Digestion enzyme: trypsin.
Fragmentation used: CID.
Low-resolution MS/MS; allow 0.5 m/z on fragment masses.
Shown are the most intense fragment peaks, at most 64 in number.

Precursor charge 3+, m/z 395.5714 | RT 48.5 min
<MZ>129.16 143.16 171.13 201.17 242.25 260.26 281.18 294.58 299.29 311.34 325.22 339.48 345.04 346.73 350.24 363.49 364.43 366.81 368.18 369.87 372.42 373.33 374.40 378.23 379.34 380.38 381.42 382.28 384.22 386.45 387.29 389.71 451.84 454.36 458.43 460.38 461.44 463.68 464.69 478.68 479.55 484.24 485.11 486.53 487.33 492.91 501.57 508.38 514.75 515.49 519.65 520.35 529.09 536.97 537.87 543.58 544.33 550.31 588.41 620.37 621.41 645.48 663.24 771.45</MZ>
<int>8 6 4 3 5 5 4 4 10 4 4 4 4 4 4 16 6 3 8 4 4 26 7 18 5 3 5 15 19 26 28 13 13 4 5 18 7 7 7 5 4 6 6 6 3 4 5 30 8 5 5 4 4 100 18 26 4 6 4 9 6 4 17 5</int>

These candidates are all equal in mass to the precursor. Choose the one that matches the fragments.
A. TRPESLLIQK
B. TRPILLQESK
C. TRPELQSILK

C (TRPELQSILK).

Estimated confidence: almost certain, 99%
Interpreted peaks: 373.33 = y3, 460.38 = y4, 363.49 = b6^2+, 389.71 = precursor-18^3+, 299.29 = b5^2+, 129.16 = y1-18, 374.40 = y3 M+1, 461.44 = y4 M+1, 484.24 = b4, 260.26 = y2, 588.41 = y5